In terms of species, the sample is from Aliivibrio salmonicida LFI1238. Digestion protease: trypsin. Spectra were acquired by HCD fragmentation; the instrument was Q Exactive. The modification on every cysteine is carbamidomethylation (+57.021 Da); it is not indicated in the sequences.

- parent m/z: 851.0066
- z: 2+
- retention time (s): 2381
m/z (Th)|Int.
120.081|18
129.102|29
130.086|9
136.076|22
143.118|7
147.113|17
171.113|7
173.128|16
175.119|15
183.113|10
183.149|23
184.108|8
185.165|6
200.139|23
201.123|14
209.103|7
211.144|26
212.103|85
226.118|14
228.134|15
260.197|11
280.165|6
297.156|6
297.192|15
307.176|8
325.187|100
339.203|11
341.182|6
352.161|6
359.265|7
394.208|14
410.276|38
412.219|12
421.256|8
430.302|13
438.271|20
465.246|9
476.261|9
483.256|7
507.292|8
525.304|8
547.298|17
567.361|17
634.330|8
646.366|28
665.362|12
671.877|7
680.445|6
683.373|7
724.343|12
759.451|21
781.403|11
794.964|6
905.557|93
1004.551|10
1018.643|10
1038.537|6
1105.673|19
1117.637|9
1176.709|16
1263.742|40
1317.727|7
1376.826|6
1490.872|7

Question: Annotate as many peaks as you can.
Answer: 147.11 -> y1, 260.20 -> y2, 359.27 -> y3, 430.30 -> y4, 567.36 -> y5, 680.45 -> y6, 905.56 -> y8, 1018.64 -> y9, 1105.67 -> y10, 1176.71 -> y11, 1263.74 -> y12, 1376.83 -> y13, 1490.87 -> y14, 211.14 -> b2, 325.19 -> b3, 438.27 -> b4, 525.30 -> b5, 683.37 -> b7, 671.88 -> b13++, 129.10 -> y1-H2O, 130.09 -> y1-NH3, 307.18 -> b3-H2O, 507.29 -> b5-H2O, 665.36 -> b7-H2O, 183.15 -> a2, 297.19 -> a3, 410.28 -> a4, 143.12 -> AV-CO internal, 171.11 -> AV internal, 173.13 -> IS-CO internal, 183.11 -> IS-H2O internal, 184.11 -> PN-CO internal, 200.14 -> NI-CO internal, 201.12 -> IS internal, 209.10 -> HA internal, 212.10 -> PN internal, 226.12 -> PQ internal, 228.13 -> NI internal, 339.20 -> IPQ internal, 412.22 -> PNIS internal, 421.26 -> LHAV internal, 476.26 -> PQLH internal, 483.26 -> PNISA internal, 547.30 -> PQLHA internal, 646.37 -> PQLHAV internal

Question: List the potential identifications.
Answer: LPNISASIPQLHAVIK, almost certain

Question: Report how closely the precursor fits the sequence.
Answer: Error +0.1 ppm vs. calculated m/z 851.0065.

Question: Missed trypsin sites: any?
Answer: None.

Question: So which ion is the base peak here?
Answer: The peak at m/z 325.187 belongs to b3, i.e. the first 3 residues (LPN), charge 1+.

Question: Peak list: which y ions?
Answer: y1, y2, y3, y4, y5, y6, y8, y9, y10, y11, y12, y13 and y14.